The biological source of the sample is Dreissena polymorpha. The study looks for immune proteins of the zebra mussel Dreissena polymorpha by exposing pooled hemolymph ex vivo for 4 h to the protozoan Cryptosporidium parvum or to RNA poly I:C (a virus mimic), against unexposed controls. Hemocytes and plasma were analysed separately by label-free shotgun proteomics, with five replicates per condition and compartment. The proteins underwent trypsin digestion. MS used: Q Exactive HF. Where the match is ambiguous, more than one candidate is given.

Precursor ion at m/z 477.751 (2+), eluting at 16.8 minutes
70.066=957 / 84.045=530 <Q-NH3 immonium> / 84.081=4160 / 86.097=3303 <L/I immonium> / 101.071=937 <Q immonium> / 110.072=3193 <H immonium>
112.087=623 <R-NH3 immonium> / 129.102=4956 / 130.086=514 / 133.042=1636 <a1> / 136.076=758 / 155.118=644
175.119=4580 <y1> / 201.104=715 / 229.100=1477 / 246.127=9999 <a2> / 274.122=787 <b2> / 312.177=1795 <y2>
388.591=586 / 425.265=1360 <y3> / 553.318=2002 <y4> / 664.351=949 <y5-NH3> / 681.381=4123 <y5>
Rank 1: C(+57.02)IQQLHR
ID confidence: 99%
Calculated mass: 953.4865 Da | Explained intensity: 71% | Backbone bonds with an ion: 5 of 6 | Protein: Uncharacterized protein (DPMN_025240, A0A9D4RBN7) | Protein positions: 412-418